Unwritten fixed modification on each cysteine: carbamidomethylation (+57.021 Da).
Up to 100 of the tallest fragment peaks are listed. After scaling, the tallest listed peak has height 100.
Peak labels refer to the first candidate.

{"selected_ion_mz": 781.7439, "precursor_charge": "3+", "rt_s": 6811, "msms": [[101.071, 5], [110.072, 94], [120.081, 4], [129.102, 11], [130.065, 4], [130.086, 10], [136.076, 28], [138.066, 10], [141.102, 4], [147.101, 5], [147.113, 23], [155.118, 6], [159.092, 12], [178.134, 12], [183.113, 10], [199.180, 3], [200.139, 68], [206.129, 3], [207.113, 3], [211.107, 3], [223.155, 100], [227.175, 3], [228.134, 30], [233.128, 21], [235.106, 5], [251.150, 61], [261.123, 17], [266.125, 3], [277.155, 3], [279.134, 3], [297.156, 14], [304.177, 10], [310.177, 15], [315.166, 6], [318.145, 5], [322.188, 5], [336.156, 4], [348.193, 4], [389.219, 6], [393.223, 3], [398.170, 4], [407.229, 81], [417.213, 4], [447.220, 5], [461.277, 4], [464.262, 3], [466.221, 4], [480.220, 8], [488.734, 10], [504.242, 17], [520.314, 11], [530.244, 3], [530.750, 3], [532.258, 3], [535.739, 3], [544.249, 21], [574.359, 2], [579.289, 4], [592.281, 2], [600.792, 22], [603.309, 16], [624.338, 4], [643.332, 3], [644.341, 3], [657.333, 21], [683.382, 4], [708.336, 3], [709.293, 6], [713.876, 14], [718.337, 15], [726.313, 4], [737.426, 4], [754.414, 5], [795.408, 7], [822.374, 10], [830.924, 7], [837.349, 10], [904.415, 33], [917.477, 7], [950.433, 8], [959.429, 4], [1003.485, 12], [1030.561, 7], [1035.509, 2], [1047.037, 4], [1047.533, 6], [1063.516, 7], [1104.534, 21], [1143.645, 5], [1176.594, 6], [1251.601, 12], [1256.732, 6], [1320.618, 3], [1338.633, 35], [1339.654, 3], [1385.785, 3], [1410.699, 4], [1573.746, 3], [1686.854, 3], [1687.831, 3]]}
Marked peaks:
a2 223.155
immonium H 110.072
y3 407.229
b2 251.150
immonium Y 136.076
y1 147.113
b11^2 600.792
internal PY-CO 233.128
b12^2 657.333
b10^2 544.249
internal PY 261.123
y2 310.177
b13^2 713.876
y4 520.314
y1-H2O 129.102
y1-NH3 130.086
b3-H2O 304.177
b8 822.374
b9^2 480.220
y7 917.477
b15^2 830.924
b14^2 795.408
y8 1030.561
y10 1256.732
y18^2 isotope 1047.533
y3-H2O 389.219
b3 322.188
y9 1143.645
internal YA 235.106
y6 754.414
immonium Q 101.071
internal LYA 348.193
internal LLYA 461.277
b9 959.429
y18^2 1047.037
b6 579.289
y5 683.382
internal YAY 398.170
b4 393.223
b10-NH3^2 535.739
internal YA-CO 207.113
internal HQ 266.125
internal LL-CO 199.180
b7 708.336
internal LL 227.175
internal LY 277.155
b5 464.262
b11-NH3^2 592.281
Putative peptide: HIAAADENHQLLLYAYLPYK - 99%
Modified residues: none
Mass error: +1.7 ppm
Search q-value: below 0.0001
Precursor neutral mass: 2342.210 Da
Stretches of unproven order: H1-I2

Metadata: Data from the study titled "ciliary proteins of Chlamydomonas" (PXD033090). Source species: Chlamydomonas reinhardtii. Sample conditions: strain: 21gr (CC-1690, mt+); genotype: wild type; material: cilia. The sample was digested using trypsin. Mass spectrometer Q Exactive HF, fragmentation HCD.